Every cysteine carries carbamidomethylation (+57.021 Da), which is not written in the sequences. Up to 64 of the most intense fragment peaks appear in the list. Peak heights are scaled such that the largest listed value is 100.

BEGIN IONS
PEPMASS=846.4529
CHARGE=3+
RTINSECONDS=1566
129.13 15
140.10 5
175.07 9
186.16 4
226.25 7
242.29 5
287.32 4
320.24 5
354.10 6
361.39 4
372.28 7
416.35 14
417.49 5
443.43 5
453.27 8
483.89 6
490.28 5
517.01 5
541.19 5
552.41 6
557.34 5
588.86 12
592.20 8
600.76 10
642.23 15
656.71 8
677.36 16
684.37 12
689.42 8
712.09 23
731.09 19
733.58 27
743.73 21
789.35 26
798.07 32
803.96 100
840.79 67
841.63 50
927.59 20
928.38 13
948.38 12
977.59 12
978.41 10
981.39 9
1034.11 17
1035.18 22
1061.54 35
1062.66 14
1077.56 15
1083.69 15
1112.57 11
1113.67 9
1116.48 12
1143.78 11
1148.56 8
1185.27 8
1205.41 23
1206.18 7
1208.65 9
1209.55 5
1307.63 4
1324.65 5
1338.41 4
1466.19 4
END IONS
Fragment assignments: y3 (416.35), y5 (642.23), y16^2+ (927.59), y18^2+ (1034.11), y19^2+ (1083.69), y22^2+ (1205.41), y22^3+ (803.96), b2 (186.16), b18^2+ (948.38), b20^2+ (1061.54), y1-H2O (129.13), b4-H2O (354.10), b5-H2O (453.27), a6 (557.34), b7 or b13^2+ (684.37), y3 M+1 (417.49)
Matches:
1) KGSVVNVNPTNTRPQSDTPEIRK [90%]
Formula: C106H181N35O37; Theoretical neutral mass: 2536.3358 Da; Precursor error: +0.4 ppm; Bond coverage: 7 of 22; Precursor neutral mass: 2536.337 Da; Order not shown by the fragments: S3-V4, N6-V7, N8-T18, P19-E20, I21-K23

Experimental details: Origin (species): Mus musculus. Sample conditions: strain: Swiss; material: brain synaptic membrane fraction; time: postnatal day 15; extract: immunoprecipitation, on-bead tryptic digest. The proteins underwent trypsin digestion. Tandem mass spectra were obtained on Orbitrap Fusion Lumos by means of HCD fragmentation. Fragment masses are of low resolution, good to about 0.5 m/z.